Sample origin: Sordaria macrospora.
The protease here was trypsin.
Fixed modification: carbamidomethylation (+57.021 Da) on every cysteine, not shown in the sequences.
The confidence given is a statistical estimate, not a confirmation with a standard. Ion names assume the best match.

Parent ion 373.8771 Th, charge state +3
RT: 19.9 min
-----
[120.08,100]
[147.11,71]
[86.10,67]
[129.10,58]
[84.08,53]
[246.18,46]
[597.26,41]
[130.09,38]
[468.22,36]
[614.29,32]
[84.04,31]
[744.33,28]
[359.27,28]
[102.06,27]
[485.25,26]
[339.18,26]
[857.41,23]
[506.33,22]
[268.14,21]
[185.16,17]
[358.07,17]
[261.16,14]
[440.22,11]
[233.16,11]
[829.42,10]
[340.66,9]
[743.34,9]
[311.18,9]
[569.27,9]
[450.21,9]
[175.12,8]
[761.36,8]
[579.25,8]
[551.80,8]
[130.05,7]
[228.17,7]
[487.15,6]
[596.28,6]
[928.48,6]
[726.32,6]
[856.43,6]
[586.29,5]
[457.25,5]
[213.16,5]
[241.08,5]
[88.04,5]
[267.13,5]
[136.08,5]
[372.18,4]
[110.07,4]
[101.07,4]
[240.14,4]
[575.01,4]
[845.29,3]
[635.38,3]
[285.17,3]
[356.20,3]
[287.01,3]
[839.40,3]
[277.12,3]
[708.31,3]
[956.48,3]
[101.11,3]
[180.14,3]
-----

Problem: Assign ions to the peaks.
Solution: 120.08 -> imm. F; 147.11 -> y1; 86.10 -> imm. L/I; 129.10 -> y1-H2O; 84.08 -> imm. K-NH3; 246.18 -> y2; 597.26 -> b5-NH3; 130.09 -> y1-NH3; 468.22 -> b4-NH3; 614.29 -> b5; 84.04 -> imm. E-H2O; 744.33 -> b6-NH3; 359.27 -> y3; 102.06 -> imm. E; 485.25 -> b4; 339.18 -> b3-NH3; 857.41 -> b7-NH3; 506.33 -> y4; 268.14 -> b2-NH3; 185.16 -> internal-LV-CO; 261.16 -> internal-FL; 233.16 -> internal-FL-CO; 743.34 -> b6-H2O; 761.36 -> b6; 228.17 -> y2-H2O; 596.28 -> b5-H2O; 856.43 -> b7-H2O; 586.29 -> a5; 457.25 -> a4; 213.16 -> internal-LV; 101.07 -> a1; 635.38 -> y5; 285.17 -> b2; 356.20 -> b3; 277.12 -> internal-EF; 956.48 -> b8-NH3; 101.11 -> imm. K; 180.14 -> y3++

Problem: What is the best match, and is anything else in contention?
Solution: {"QRAEEFLVK": "near certain, 99%"}

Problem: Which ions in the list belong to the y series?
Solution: y1, y2, y3, y4 and y5.